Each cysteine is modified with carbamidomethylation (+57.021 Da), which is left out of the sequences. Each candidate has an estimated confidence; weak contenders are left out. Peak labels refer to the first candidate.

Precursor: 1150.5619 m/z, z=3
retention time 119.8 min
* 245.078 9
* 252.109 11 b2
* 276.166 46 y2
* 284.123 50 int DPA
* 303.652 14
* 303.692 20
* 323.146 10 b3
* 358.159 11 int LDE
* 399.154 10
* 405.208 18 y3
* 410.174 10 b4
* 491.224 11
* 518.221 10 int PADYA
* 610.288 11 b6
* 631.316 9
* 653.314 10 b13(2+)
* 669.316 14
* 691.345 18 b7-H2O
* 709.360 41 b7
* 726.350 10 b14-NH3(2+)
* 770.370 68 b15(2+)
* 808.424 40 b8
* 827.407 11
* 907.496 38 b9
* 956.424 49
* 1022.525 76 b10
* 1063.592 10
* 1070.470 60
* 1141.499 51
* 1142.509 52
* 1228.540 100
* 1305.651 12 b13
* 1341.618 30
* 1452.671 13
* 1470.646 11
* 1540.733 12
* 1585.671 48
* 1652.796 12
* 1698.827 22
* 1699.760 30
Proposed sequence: NHASVTVVVDPADYAEILDELSANGETSFETR (0.90)
Formula: C148H229N39O56
Mass error: +10.7 ppm
Intensity explained: 45%
Cleavages seen: 12 of 31
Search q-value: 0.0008
Protein match: Bifunctional purine biosynthesis protein PurH (purH, Q8DWK8)
Species: Streptococcus mutans
Neutral mass: 3448.664 Da
Order taken from the database: N1-H2, V5-T6, P11-D13, Y14-A15, E16-F29, T31-R32

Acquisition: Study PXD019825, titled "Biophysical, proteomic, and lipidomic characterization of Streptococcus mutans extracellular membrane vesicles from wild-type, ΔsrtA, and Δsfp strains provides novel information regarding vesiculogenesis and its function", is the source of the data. Sample: Streptococcus mutans serotype C. Sample details: material: cytoplasmic membrane; medium: Terleckyj defined medium; genotype: wild type. The peptides come from proteins digested with trypsin. Spectra were acquired on Q Exactive HF.